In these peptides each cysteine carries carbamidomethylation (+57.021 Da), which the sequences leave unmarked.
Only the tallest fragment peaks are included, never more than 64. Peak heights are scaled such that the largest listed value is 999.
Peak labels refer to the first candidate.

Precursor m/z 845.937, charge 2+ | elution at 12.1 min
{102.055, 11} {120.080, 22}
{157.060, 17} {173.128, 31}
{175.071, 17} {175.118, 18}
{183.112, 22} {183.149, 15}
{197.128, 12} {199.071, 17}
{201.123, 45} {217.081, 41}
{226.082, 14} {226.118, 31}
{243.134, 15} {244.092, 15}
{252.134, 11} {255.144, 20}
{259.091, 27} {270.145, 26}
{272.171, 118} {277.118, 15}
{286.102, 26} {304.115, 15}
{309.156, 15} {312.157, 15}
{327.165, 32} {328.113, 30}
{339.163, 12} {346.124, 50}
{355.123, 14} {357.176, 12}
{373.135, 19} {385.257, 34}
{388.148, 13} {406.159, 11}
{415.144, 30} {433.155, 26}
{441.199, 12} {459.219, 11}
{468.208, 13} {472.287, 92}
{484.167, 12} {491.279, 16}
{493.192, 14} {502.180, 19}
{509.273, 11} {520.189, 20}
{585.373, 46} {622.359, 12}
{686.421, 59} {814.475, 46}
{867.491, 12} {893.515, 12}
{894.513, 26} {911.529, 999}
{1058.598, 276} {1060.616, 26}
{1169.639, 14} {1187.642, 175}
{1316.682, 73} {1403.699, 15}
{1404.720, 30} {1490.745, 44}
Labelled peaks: {"175.118": "y1", "272.171": "y2", "385.257": "y3", "472.287": "y4", "585.373": "y5", "686.421": "y6", "814.475": "y7", "911.529": "y8", "1058.598": "y9", "1187.642": "y10", "1316.682": "y11", "1490.745": "y13", "201.123": "b2", "255.144": "y2-NH3", "893.515": "y8-H2O", "1169.639": "y10-H2O", "183.112": "b2-H2O", "270.145": "b3-H2O", "357.176": "b4-H2O", "173.128": "a2", "157.060": "int(SS-H2O)", "175.071": "int(SS)", "199.071": "int(SE-H2O)", "217.081": "int(SE)", "226.118": "int(PQ)", "259.091": "int(EE)", "277.118": "int(EF)", "286.102": "int(SSE-H2O)", "304.115": "int(SSE)", "309.156": "int(PQT-H2O)", "327.165": "int(PQT)", "328.113": "int(SEE-H2O)", "346.124": "int(SEE)", "388.148": "int(EEF-H2O)", "406.159": "int(EEF)", "433.155": "int(SSEE)", "493.192": "int(SEEF)", "102.055": "imm(E)", "120.080": "imm(F)"}
Peptide call: LSSSEEFPQTLSLPR
Estimated probability: 0.99
Mods: none
Formula: C74H119N19O26
Calculated mass: 1689.8574 Da
Share of listed intensity explained: 86%
Backbone bonds with an ion: 12 of 14
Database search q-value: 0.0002
Residues whose order the peaks leave open: L1-S2

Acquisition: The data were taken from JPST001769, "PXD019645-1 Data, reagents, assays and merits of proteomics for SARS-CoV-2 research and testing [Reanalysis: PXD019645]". Peptides were generated by digestion with trypsin. The data come from Orbitrap Fusion Lumos.